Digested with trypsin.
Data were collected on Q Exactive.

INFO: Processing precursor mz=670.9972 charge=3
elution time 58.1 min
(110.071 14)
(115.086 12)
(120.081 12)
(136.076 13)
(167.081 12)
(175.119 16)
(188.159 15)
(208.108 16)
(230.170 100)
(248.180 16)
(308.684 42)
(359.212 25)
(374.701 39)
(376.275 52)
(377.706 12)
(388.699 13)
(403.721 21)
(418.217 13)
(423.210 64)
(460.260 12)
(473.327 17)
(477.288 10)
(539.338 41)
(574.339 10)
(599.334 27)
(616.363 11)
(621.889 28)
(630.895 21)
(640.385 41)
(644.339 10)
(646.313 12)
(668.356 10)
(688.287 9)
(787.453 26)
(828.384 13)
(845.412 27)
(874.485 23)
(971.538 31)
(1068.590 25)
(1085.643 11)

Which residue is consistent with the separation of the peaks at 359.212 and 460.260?
With a residue mass of 101.048, threonine (T) matches the gap of 101.048.

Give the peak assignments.
- y1, 376.275
- y2, 539.338
- y3, 640.385
- y4, 787.453
- y5, 874.485
- y6, 971.538
- y7, 1068.590
- b1, 359.212
- b2, 460.260
- b3, 616.363
- b3++, 308.684
- b4++, 388.699
- b3-NH3, 599.334
- b5-H3PO4, 845.412
- b5-H3PO4++, 423.210
- imm. F, 120.081
- imm. Y, 136.076
- cleaved tag, 230.170

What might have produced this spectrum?
(tmt)-ETRC(cam)S(ph)PPSFTYK(tmt)
Match confidence: 0.99
Could also be: none in contention

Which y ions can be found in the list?
y1, y2, y3, y4, y5, y6 and y7.

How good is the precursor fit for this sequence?
That is an error of +0.5 ppm, since the calculated m/z is 670.9969.